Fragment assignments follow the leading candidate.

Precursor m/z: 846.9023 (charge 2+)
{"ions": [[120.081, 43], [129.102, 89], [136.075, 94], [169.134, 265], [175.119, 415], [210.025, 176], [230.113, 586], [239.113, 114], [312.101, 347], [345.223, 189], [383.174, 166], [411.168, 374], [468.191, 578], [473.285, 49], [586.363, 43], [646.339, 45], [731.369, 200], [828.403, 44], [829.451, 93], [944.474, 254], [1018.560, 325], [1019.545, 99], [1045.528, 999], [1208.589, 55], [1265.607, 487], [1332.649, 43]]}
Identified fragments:
175.12  y(1)
345.22  y(3)
473.29  y(4)
586.36  y(5)
829.45  y(7)
944.47  y(8)
1045.53  y(9)
1208.59  y(10)
1265.61  y(11)
731.37  y(13) 2+
136.08  Y immonium
Best candidate: C[Carbamidomethyl]APVGYTDDQLQAVR (near certain, 99%)
Modified residues: carbamidomethylation on C1
Molecular formula: C71H113N21O25S
Calculated monoisotopic mass: 1691.7937 Da
Mass error: -2.2 ppm
Protein match: HIT domain-containing protein (PP_1207, Q88NK0)
Residues: 111-125
Precursor neutral mass: 1691.790 Da
Residues the ladder does not order: C1-A2, P3-V4, D9-Q10, A13-V14

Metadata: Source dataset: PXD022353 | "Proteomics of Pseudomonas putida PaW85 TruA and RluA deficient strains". Sample organism: Pseudomonas putida KT2440. Sample details: strain: PaW85 (KT2440 isogenic); material: whole cells; genotype: rluA deletion; medium: M9 glucose + casamino acids; time: mid-log phase. For digestion, trypsin was used. The instrument used was LTQ Orbitrap XL.